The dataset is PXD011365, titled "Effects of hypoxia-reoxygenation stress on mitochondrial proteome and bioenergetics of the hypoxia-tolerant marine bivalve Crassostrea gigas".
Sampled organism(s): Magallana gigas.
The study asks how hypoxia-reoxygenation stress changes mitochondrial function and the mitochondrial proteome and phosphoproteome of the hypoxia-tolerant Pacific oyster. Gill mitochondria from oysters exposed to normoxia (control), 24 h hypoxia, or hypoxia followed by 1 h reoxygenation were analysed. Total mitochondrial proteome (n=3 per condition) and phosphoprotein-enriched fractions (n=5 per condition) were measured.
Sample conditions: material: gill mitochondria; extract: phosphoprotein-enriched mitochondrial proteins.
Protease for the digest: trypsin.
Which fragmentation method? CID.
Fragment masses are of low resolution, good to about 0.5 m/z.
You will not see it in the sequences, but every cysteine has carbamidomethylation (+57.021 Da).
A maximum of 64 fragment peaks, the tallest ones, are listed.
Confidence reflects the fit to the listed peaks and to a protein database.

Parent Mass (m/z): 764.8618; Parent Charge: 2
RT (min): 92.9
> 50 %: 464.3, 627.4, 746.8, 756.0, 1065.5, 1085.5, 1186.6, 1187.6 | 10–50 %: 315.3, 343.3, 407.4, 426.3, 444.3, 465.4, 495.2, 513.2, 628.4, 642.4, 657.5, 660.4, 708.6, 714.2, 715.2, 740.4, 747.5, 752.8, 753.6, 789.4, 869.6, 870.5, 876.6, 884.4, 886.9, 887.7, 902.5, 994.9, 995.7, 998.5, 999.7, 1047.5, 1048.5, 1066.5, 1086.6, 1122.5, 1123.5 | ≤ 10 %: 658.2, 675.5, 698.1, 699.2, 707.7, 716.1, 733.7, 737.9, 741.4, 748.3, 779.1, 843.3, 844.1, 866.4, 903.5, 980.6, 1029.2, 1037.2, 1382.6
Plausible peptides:
#1 N(+0.98)GGLTSEELYGPYK [highly likely, 95%]
Mods: deamidation on N1 | Intensity explained: 69% | Bond coverage: 9 of 13 | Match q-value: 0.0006 | Observed mass: 1527.709 Da | Order not shown by the fragments: N1-L4, P12-Y13
Marked peaks: [(315.3, "a4"), (343.3, "b4"), (407.4, "y3"), (426.3, "b5-H2O"), (444.3, "b5"), (464.3, "y4"), (465.4, "y4 13C"), (513.2, "b6-H2O"), (627.4, "y5"), (628.4, "y5 13C"), (660.4, "b7"), (740.4, "y6"), (741.4, "y6 13C"), (756.0, "p-H2O^2"), (789.4, "b8"), (869.6, "y7"), (870.5, "y7 13C"), (884.4, "b9-H2O"), (902.5, "b9"), (903.5, "b9 13C"), (998.5, "y8"), (999.7, "y8 13C"), (1047.5, "b10-H2O"), (1065.5, "b10"), (1066.5, "b10 13C"), (1085.5, "y9"), (1086.6, "y9 13C"), (1122.5, "b11"), (1123.5, "b11 13C"), (1186.6, "y10"), (1187.6, "y10 13C"), (1382.6, "b13")]